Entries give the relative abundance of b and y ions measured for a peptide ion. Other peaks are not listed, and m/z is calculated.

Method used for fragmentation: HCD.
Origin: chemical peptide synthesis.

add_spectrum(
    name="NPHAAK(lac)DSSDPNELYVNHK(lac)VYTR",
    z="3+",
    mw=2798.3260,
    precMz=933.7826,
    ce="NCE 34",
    productMz=np.array([175.119, 212.103, 349.162, 438.240, 439.230, 495.262, 538.298, 544.796, 626.328, 682.870, 718.308, 738.414, 852.939, 875.473, 989.516, 1088.585, 1095.470, 1190.574, 1251.648, 1364.732, 1493.775, 1704.870]),
    i=np.array([956, 490, 228, 263, 381, 166, 473, 168, 173, 178, 99, 458, 696, 477, 999, 802, 325, 139, 879, 346, 169, 235]),
    assignment=["y1", "b2", "b3", "y6++", "y3", "y7++", "y4", "y8++", "y9++", "y10++", "b13++", "y5", "y13++", "y6", "y7", "y8", "b10", "y19++", "y9", "y10", "y11", "y13"]
)

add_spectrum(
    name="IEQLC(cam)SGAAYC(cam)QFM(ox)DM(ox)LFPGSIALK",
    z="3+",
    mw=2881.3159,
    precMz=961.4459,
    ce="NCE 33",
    productMz=np.array([147.113, 243.134, 260.197, 331.234, 371.193, 484.277, 531.350, 588.372, 685.424, 832.493, 945.577, 976.951, 1501.743]),
    i=np.array([324, 143, 117, 228, 388, 72, 63, 73, 999, 276, 86, 44, 45]),
    assignment=["y1", "b2", "y2", "y3", "b3", "b4", "y5", "y6", "y7", "y8", "y9", "y16++", "y13"]
)

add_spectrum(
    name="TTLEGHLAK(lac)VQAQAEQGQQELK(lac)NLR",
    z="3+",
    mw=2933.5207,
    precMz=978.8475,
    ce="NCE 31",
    productMz=np.array([175.119, 203.103, 288.203, 402.246, 445.229, 502.251, 512.277, 550.807, 561.811, 579.317, 602.362, 625.841, 639.310, 643.347, 661.359, 715.446, 752.394, 760.907, 807.416, 823.431, 825.428, 844.489, 917.968, 972.547, 1023.547, 1046.027, 1100.606, 1122.615, 1157.627, 1167.090, 1250.674, 1285.686, 1310.178, 1321.711, 1380.712, 1414.729, 1449.770, 1485.766, 1520.807, 1613.824, 1649.849, 1684.861, 1777.908, 1812.920, 1834.929, 1962.988]),
    i=np.array([801, 199, 387, 999, 76, 16, 230, 29, 93, 36, 573, 262, 121, 19, 234, 577, 412, 225, 160, 414, 82, 522, 9, 575, 540, 61, 186, 659, 827, 13, 250, 397, 17, 244, 48, 237, 162, 181, 78, 30, 47, 11, 8, 3, 16, 9]),
    assignment=["y1", "b2", "y2", "y3", "b4", "b5", "b9++", "y8++", "b10++", "y9++", "y4", "b11++", "b6", "y10++", "b12++", "y5", "b7", "b14++", "y13++", "b8", "b15++", "y6", "b17++", "y7", "b9", "b19++", "y8", "b10", "y9", "b21++", "b11", "y10", "y22++", "b12", "b24++", "y11", "b13", "y12", "b14", "y13", "b15", "y14", "b16", "y15", "b17", "b18"]
)

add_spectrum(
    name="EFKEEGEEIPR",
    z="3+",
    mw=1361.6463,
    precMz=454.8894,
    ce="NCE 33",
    productMz=np.array([136.589, 175.119, 193.132, 272.172, 277.118, 385.256, 405.213, 514.298, 534.256, 543.775, 617.309, 643.341, 663.298, 700.362, 720.320, 829.405, 849.362, 958.448, 978.405]),
    i=np.array([69, 394, 11, 999, 4, 343, 16, 539, 16, 33, 20, 82, 7, 69, 16, 37, 11, 64, 8]),
    assignment=["y2++", "y1", "y3++", "y2", "b2", "y3", "b3", "y4", "b4", "y9++", "y10++", "y5", "b5", "y6", "b6", "y7", "b7", "y8", "b8"]
)

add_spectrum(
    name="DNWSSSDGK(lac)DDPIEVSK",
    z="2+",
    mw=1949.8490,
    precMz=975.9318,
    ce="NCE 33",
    productMz=np.array([147.113, 230.077, 234.145, 333.213, 416.156, 462.256, 503.188, 672.393, 787.420, 902.447, 1102.563, 1159.584, 1274.611, 1361.643, 1448.675, 1535.707]),
    i=np.array([151, 473, 621, 346, 227, 371, 103, 999, 207, 198, 84, 260, 152, 178, 191, 176]),
    assignment=["y1", "b2", "y2", "y3", "b3", "y4", "b4", "y6", "y7", "y8", "y9", "y10", "y11", "y12", "y13", "y14"]
)